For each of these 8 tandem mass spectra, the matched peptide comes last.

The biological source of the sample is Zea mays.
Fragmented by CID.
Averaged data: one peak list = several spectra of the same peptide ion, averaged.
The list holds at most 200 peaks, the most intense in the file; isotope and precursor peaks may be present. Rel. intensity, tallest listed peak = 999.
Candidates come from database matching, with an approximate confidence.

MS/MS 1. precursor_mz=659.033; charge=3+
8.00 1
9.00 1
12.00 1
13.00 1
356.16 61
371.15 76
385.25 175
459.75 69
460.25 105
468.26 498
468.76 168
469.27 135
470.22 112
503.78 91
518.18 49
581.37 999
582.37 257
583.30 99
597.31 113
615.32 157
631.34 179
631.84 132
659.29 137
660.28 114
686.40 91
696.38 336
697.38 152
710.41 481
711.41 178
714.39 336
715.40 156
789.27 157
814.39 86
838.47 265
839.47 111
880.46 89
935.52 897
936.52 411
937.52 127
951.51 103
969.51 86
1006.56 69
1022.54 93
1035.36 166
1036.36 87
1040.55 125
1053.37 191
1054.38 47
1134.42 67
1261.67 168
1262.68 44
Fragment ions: y5 at 581.37, y6 +E at 710.41, y7 +Q at 838.47, y8 +P at 935.52, y8^2+ at 468.26, y9 +A at 1006.56, y9^2+ at 503.78, y12 +PSA at 1261.67, y12^2+ at 631.34, b6 at 615.32, b7 +V at 714.39, b10 +PSA at 969.51, b11 +A at 1040.55, y8-NH3^2+ at 459.75, b6-H2O at 597.31, b7-H2O at 696.38, b9-H2O at 880.46, b10-H2O at 951.51, b11-H2O at 1022.54, a7 at 686.40, y8^2+ 13C at 468.76, y8^2+ 13C2 at 469.27, y5 13C at 582.37, y12^2+ 13C at 631.84, b7-H2O 13C at 697.38, y6 13C at 711.41, b7 13C at 715.40, y7 13C at 839.47, y8 13C at 936.52, y8 13C2 at 937.52, y12 13C at 1262.68
Putative peptide: LLTGETVPSAAPQEPVPIR (prob. 0.90)
Calculated mass: 1974.0786 Da

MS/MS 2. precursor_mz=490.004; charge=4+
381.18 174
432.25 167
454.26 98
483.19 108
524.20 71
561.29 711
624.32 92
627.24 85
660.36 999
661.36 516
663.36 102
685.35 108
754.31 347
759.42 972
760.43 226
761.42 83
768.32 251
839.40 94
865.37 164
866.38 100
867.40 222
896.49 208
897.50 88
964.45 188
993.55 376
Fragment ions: y4 at 432.25, y5 +E at 561.29, y6 +V at 660.36, y7 +V at 759.42, y8 +H at 896.49, y9 +P at 993.55, b8 at 865.37, b9 +V at 964.45, int HDMV at 483.19, y6 13C at 661.36, y7 13C at 760.43, y7 13C2 at 761.42, b8 13C at 866.38, y8 13C at 897.50
Putative peptide: PLAEAHDMVPHVVESIGR (prob. 0.90)
Calculated mass: 1955.9887 Da

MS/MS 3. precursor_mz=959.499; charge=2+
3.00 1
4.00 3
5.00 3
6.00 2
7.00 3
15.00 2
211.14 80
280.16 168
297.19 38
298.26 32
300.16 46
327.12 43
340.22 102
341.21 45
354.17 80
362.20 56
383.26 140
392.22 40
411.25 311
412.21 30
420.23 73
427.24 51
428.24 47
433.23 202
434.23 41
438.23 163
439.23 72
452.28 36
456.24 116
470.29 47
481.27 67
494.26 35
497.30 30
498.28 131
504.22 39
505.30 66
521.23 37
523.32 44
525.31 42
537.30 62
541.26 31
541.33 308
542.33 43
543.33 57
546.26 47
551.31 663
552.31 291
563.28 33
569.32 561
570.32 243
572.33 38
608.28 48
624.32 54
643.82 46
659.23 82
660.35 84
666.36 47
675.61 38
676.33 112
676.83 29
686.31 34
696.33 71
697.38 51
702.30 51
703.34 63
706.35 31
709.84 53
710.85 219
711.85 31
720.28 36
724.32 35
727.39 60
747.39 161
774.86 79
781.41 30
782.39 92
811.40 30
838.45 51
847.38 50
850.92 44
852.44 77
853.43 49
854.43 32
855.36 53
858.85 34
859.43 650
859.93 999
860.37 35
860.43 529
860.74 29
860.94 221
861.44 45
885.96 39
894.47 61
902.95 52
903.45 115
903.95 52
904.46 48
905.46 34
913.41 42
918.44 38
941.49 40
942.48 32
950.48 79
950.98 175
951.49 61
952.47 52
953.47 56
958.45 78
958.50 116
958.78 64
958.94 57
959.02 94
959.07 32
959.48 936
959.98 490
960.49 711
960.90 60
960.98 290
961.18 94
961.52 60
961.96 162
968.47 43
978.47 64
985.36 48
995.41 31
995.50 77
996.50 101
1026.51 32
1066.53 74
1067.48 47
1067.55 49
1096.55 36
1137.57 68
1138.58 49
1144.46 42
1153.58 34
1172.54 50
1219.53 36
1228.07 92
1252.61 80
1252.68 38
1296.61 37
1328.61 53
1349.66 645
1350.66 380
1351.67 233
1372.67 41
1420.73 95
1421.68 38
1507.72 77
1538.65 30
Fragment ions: y4 at 362.20, y5 +A at 433.23, y7 +NL at 660.35, y8 +S at 747.39, y9 +F at 894.47, y10 +T at 995.50, y11 +A at 1066.53, y12 +A at 1137.57, y13 +D at 1252.61, y14 +P at 1349.66, y15 +A at 1420.73, y15^2+ at 710.85, y16 +S at 1507.72, y18^2+ +PL at 859.43, y19^2+ +S at 902.95, b4 at 411.25, b5 +S at 498.28, b6 +A at 569.32, b7 +P at 666.36, b8 +D at 781.41, b9 +A at 852.44, b14 at 1372.67, y10-NH3 at 978.47, y18-NH3^2+ at 850.92, b3-H2O at 280.16, b6-H2O at 551.31, b12-H2O at 1153.58, a4 at 383.26, a5 at 470.29, a6 at 541.33, p-H2O^2+ at 950.48, p-NH3^2+ at 950.98, p^2+ at 959.48, int PL at 211.14, y5 13C at 434.23, a6 13C at 542.33, b6-H2O 13C at 552.31, b6 13C at 570.32, b9 13C at 853.43, b9 13C2 at 854.43, y18^2+ 13C at 859.93, y18^2+ 13C2 at 860.43, y18^2+ 13C3 at 860.94, p-NH3^2+ 13C at 951.49, p^2+ 13C at 959.98, p^2+ 13C2 at 960.49, p^2+ 13C3 at 960.98, y11 13C at 1067.55, y12 13C at 1138.58, y14 13C at 1350.66, y14 13C2 at 1351.67
Putative peptide: LSPLSAPDAATFSNLASAGK (prob. 0.99)
Calculated mass: 1916.9844 Da

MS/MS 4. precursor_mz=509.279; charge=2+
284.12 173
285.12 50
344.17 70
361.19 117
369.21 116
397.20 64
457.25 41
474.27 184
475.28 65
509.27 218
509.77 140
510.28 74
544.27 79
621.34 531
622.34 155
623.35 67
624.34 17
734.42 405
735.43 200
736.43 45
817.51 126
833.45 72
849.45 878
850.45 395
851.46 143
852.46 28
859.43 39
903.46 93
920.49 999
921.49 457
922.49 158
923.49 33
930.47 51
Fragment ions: y2 +WR at 361.19, y3 +L at 474.27, y4 +F at 621.34, y5 +L at 734.42, y6 +D at 849.45, y7 +A at 920.49, b3 +PAD at 284.12, b4 +L at 397.20, b5 +F at 544.27, y2-NH3 at 344.17, y3-NH3 at 457.25, y7-NH3 at 903.46, a4 at 369.21, p^2+ at 509.27, b3 13C at 285.12, y3 13C at 475.28, p^2+ 13C at 509.77, p^2+ 13C2 at 510.28, y4 13C at 622.34, y4 13C2 at 623.35, y4 13C3 at 624.34, y5 13C at 735.43, y5 13C2 at 736.43, y6 13C at 850.45, y6 13C2 at 851.46, y6 13C3 at 852.46, y7 13C at 921.49, y7 13C2 at 922.49, y7 13C3 at 923.49
Putative peptide: PADLFLWR (prob. 0.99)
Calculated mass: 1016.5444 Da

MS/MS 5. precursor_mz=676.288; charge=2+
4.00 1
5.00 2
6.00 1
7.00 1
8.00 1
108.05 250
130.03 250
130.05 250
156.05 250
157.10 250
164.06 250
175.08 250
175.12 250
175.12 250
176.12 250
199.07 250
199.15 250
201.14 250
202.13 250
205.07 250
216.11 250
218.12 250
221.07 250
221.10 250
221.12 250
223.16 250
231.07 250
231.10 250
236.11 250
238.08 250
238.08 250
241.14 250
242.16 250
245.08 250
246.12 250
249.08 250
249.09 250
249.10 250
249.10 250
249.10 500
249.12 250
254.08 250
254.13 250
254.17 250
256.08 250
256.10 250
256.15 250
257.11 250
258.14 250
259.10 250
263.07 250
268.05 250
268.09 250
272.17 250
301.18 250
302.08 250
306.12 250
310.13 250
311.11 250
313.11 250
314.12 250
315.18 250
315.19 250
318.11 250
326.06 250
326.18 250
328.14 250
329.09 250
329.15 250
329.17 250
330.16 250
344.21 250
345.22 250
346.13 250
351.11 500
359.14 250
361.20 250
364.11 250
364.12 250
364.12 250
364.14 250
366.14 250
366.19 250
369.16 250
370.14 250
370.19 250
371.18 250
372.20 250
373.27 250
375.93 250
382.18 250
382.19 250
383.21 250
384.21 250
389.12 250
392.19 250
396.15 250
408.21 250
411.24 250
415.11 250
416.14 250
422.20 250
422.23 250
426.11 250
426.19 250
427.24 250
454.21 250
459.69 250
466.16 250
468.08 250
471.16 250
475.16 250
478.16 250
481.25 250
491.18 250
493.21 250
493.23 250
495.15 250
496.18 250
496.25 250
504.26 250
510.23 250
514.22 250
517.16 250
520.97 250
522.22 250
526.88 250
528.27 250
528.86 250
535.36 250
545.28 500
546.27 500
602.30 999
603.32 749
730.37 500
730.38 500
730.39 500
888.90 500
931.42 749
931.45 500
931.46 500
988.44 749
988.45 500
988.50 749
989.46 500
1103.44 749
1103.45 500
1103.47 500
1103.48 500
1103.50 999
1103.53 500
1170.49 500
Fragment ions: y1 +R at 175.12, y2 +W at 361.20, y4 +PS at 545.28, y5 +G at 602.30, y7 +GA at 730.37, y10 +GGS at 931.45, y11 +G at 988.45, y12 +D at 1103.48, b2 +M[Oxidation]T at 249.09, b3 +D at 364.12, b5 +GG at 478.16, y4-NH3 at 528.27, b6-H2O at 517.16, a2 at 221.10, y11 13C at 989.46
Putative peptide: M[Oxidation]TDGGGSGAGPSWR (prob. 0.90)
Calculated mass: 1350.5623 Da

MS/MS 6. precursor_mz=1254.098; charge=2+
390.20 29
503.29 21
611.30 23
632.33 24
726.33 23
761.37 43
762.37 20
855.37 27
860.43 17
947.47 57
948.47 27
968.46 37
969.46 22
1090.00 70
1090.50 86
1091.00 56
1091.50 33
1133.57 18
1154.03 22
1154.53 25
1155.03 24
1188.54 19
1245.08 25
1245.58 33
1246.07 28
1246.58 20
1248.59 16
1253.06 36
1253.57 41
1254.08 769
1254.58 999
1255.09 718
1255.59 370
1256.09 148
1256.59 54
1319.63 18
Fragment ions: y4 at 390.20, y5 +I at 503.29, y6 +E at 632.33, y7 +E at 761.37, y8 +V at 860.43, y9 +S at 947.47, y11 +SV at 1133.57, y12 +D at 1248.59, y13 +A at 1319.63, y21^2+ at 1090.00, y22^2+ +Q at 1154.03, b6 at 611.30, b7 +D at 726.33, b8 +E at 855.37, b9 +L at 968.46, b11 +GY at 1188.54, p-H2O^2+ at 1245.08, p^2+ at 1254.08, y7 13C at 762.37, y9 13C at 948.47, b9 13C at 969.46, y21^2+ 13C at 1090.50, y21^2+ 13C2 at 1091.00, y21^2+ 13C3 at 1091.50, y22^2+ 13C at 1154.53, y22^2+ 13C2 at 1155.03, p-H2O^2+ 13C at 1245.58, p-H2O^2+ 13C2 at 1246.07, p-H2O^2+ 13C3 at 1246.58, p^2+ 13C at 1254.58, p^2+ 13C2 at 1255.09, p^2+ 13C3 at 1255.59
Putative peptide: LSQPNADELGYADSVSVEEIGGTR (prob. 0.99)
Calculated mass: 2506.1823 Da

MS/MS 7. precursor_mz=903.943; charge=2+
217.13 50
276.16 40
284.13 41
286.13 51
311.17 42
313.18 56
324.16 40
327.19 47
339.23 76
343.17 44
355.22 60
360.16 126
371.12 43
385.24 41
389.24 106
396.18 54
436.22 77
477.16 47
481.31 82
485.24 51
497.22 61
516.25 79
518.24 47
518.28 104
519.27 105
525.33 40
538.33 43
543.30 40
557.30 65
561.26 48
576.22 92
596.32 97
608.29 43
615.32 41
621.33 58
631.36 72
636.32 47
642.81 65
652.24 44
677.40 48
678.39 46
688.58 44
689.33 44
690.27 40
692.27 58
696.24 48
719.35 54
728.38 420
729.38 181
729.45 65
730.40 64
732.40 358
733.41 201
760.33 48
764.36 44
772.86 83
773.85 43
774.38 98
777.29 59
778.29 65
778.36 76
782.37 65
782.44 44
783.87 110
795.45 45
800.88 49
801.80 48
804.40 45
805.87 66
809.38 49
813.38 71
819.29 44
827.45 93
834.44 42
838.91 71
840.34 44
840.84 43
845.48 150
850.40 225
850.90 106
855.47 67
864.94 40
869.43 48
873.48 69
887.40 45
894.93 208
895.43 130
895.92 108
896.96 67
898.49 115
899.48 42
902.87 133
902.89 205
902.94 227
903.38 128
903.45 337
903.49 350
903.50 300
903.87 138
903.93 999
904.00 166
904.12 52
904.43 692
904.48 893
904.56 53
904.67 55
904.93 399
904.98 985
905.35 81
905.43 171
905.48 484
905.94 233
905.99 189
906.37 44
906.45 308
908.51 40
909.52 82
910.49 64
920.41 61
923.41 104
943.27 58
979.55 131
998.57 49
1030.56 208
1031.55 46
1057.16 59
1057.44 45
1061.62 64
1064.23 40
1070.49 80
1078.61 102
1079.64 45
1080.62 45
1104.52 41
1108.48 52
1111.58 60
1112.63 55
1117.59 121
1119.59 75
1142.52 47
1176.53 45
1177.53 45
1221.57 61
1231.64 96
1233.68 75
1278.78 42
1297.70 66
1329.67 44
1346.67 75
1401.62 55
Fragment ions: y3 +ELK at 389.24, y4 +E at 518.28, y5 +L at 631.36, y6 +T at 732.40, y7 +I at 845.48, y9 +GQ at 1030.56, y10 +S at 1117.59, y11 +N at 1231.64, y12 +D at 1346.67, b3 +MLD at 360.16, b5 +TD at 576.22, b6 +N at 690.27, b7 +S at 777.29, b11 at 1176.53, y7-H2O at 827.45, y12-NH3 at 1329.67, y14-H2O^2+ at 772.86, b10-H2O at 1057.44, b13-NH3 at 1401.62, a2 at 217.13, p-H2O^2+ at 894.93, p^2+ at 903.93, y6 13C at 733.41, p-H2O^2+ 13C at 895.43, p-H2O^2+ 13C2 at 895.92, p^2+ 13C at 904.43, y9 13C at 1031.55, b11 13C at 1177.53
Putative peptide: MLDTDNSGQITLEELK (prob. 0.99)
Calculated mass: 1805.8717 Da

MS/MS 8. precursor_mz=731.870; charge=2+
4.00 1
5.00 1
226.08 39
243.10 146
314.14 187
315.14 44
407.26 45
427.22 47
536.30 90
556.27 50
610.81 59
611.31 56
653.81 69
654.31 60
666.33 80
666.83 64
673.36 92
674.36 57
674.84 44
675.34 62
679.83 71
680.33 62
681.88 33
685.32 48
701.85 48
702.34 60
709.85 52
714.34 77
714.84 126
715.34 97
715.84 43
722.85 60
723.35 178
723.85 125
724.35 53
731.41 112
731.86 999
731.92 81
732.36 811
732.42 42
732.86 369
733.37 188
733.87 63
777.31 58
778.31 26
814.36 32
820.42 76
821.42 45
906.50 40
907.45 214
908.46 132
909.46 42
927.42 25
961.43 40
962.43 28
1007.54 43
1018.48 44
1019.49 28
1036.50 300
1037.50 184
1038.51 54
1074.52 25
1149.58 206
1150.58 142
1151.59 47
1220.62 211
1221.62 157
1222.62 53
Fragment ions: y3 +FLK at 407.26, y4 +E at 536.30, y5 +H at 673.36, y6 +F at 820.42, y7 +S at 907.45, y8 +E at 1036.50, y9 +L at 1149.58, y10 +A at 1220.62, y10^2+ at 610.81, y11^2+ +Q at 674.84, b2 +NQ at 243.10, b3 +A at 314.14, b4 +L at 427.22, b5 +E at 556.27, b8 +SFH at 927.42, y8-H2O at 1018.48, y11-NH3^2+ at 666.33, b2-NH3 at 226.08, p-H2O^2+ at 722.85, p-NH3^2+ at 723.35, p^2+ at 731.86, b3 13C at 315.14, y10^2+ 13C at 611.31, y11-NH3^2+ 13C at 666.83, y5 13C at 674.36, y11^2+ 13C at 675.34, p-NH3^2+ 13C at 723.85, p-NH3^2+ 13C2 at 724.35, p^2+ 13C at 732.36, p^2+ 13C2 at 732.86, p^2+ 13C3 at 733.37, y6 13C at 821.42, y7 13C at 908.46, y7 13C2 at 909.46, y8-H2O 13C at 1019.49, y8 13C at 1037.50, y8 13C2 at 1038.51, y9 13C at 1150.58, y9 13C2 at 1151.59, y10 13C at 1221.62, y10 13C2 at 1222.62
Putative peptide: NQALESFHEFLK (prob. 0.99)
Calculated mass: 1461.7252 Da